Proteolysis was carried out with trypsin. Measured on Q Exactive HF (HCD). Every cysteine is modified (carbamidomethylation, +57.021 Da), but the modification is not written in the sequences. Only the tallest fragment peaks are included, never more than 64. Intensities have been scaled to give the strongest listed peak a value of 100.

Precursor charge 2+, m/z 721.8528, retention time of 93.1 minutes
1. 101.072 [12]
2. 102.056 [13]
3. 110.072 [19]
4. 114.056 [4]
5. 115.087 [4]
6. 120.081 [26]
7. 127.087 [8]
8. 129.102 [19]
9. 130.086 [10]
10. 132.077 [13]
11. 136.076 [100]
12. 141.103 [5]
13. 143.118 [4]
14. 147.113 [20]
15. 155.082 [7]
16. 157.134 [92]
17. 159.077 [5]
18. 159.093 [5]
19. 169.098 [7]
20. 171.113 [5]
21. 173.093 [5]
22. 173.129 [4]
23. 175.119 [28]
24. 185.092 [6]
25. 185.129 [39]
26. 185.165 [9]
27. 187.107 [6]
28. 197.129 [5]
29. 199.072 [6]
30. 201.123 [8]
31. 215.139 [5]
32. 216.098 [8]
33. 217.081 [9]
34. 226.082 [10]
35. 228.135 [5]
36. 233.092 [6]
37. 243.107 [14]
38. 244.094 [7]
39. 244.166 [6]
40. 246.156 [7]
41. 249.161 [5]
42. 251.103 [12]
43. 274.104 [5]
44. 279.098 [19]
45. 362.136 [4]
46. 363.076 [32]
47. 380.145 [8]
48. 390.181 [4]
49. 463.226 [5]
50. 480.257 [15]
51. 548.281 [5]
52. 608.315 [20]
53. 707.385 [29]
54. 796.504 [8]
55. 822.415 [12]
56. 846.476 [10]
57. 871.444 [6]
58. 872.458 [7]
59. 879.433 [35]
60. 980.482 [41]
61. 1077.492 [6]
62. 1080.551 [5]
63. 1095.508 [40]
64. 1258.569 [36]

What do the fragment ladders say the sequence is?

The precursor ion (m/z 721.8528, charge 2+) has a neutral mass of 1441.691 Da.

With water plus a proton (19.018) as the starting point, the y ladder from the C-terminus reads:
y1 175.119: +156.101 = R
y2 246.156: +71.037 = A
y4 480.257: +234.101 = a gap that could be A + Y, or F + S, or H + P
y5 608.315: +128.058 = Q
y6 707.385: +99.070 = V
y7 822.415: +115.030 = D
y8 879.433: +57.018 = G
y9 980.482: +101.049 = T
y10 1095.508: +115.026 = D
y11 1258.569: +163.061 = Y
From the last y ion up to MH+: 184.13 = a gap that could be A + L/I

Together the steps give <gap 184.13>YDTGDVQ<gap 234.101>AR, with each open stretch written as its mass.

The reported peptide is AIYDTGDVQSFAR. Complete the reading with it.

Gap 184.13 -> AI (184.121)
Gap 234.101 -> SF (234.100)
Total: 1441.684 Da calculated, 1441.691 Da from the precursor.

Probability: 99%
Annotated peaks: y(1) = 175.119, y(2) = 246.156, y(4) = 480.257, y(5) = 608.315, y(6) = 707.385, y(7) = 822.415, y(8) = 879.433, y(9) = 980.482, y(10) = 1095.508, y(11) = 1258.569, b(2) = 185.129, y(10)-H2O = 1077.492, a(2) = 157.134, int. TG = 159.077, int. DT-H2O = 199.072, int. QS = 216.098, int. DT = 217.081, int. VQ = 228.135, int. YD-CO = 251.103, int. DTG = 274.104, int. YD = 279.098, int. YDT-H2O = 362.136, int. YDT = 380.145, Q immonium = 101.072, F immonium = 120.081, Y immonium = 136.076